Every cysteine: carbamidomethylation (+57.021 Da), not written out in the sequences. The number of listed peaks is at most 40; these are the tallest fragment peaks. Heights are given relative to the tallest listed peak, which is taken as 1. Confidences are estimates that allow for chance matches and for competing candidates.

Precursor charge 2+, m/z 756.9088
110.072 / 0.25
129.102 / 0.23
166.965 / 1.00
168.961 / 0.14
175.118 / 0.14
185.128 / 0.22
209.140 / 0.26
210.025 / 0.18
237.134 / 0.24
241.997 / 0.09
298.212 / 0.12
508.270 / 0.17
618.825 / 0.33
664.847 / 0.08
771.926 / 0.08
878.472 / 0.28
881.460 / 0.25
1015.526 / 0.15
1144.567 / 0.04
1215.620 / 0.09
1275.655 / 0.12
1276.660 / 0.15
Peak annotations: {"175.118": "y1", "878.472": "y8", "1015.526": "y9", "508.270": "y9 2+", "1144.567": "y10", "1215.620": "y11", "664.847": "y12 2+", "185.128": "b2", "298.212": "b3", "110.072": "immonium H"}
First choice: ALLAEHGFIEVASR, probability 90%
Molecular formula: C68H109N19O20
Mass error: -4.3 ppm
Matched intensity: 34%
Backbone bonds with an ion: 6 of 13
Protein: Release factor glutamine methyltransferase (prmC, Q88PW4)
Taxon: Pseudomonas putida
Order not fixed by the main ion series: A1-L2, G7-S13

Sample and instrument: Taxon: Pseudomonas putida KT2440. Recorded for this sample: strain: PaW85 (KT2440 isogenic); material: whole cells; genotype: wild type; medium: M9 glucose + casamino acids; time: mid-log phase. The peptides result from digestion with trypsin. The spectra were recorded on LTQ Orbitrap XL.